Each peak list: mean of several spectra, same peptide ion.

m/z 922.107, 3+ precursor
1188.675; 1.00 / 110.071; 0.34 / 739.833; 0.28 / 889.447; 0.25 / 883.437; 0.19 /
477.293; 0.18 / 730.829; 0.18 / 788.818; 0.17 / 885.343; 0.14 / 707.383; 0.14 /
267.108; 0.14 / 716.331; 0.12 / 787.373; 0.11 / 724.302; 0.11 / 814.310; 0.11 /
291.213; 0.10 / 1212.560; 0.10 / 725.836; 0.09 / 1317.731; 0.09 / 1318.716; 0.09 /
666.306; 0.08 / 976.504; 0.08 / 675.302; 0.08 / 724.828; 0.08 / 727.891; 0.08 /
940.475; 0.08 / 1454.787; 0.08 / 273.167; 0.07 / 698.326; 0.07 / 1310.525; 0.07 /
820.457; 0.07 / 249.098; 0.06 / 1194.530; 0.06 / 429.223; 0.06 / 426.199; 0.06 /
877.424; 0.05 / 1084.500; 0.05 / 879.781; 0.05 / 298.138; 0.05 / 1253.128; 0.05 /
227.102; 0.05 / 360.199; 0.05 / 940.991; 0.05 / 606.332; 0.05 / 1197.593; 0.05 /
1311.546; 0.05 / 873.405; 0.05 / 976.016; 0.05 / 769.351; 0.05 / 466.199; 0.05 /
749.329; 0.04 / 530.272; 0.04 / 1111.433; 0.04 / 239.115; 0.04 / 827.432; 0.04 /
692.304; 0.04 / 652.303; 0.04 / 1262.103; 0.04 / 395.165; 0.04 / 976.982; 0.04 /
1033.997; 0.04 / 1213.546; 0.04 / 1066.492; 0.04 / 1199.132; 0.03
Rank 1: (itraq4)-QSS(ph)TADAPEAQHEPGITITEWK(itraq4) (prob. 75%); (itraq4)-QSST(ph)ADAPEAQHEPGITITEWK(itraq4) (prob. 15%)
Positional isomers that this scan does not fully resolve.
Protein match: Phosphorylase b kinase regulatory subunit beta (Phkb, Q7TSH2)
Residues: 691-712
Taxon: Mus musculus
Fragment assignments (top candidate): {"110.071": "imm(H)", "227.102": "PE internal", "239.115": "HE-CO internal", "249.098": "HE-H2O internal", "267.108": "HE internal", "273.167": "b1", "291.213": "y1", "298.138": "APE internal", "360.199": "b2", "395.165": "QHE internal", "426.199": "PEAQ internal", "429.223": "b3-H3PO4", "466.199": "EAQH internal", "477.293": "y2", "530.272": "b4-H3PO4", "606.332": "y3", "675.302": "b12-H3PO4++", "692.304": "PEAQHE internal", "707.383": "y4", "716.331": "b6-H3PO4", "724.302": "b12++", "727.891": "y11++", "739.833": "b13-H3PO4++", "787.373": "b7-H3PO4", "788.818": "b13++", "814.310": "b6", "820.457": "y5", "827.432": "y13++", "873.405": "b16-H3PO4++", "883.437": "y14-NH3++", "885.343": "b7", "889.447": "prec-H3PO4+++", "940.475": "y15++", "940.991": "y15++ M+1", "976.016": "y16++", "976.504": "y16++ M+1", "1084.500": "b10-H3PO4", "1111.433": "b9", "1188.675": "y9", "1194.530": "y20-NH3++", "1197.593": "y21-H3PO4++", "1212.560": "b11-H3PO4", "1213.546": "b11-H3PO4 M+1", "1310.525": "b11", "1311.546": "b11 M+1", "1317.731": "y10", "1318.716": "y10 M+1", "1454.787": "y11"}

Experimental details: The sample under study is from Mus musculus. Fragmentation was carried out by HCD.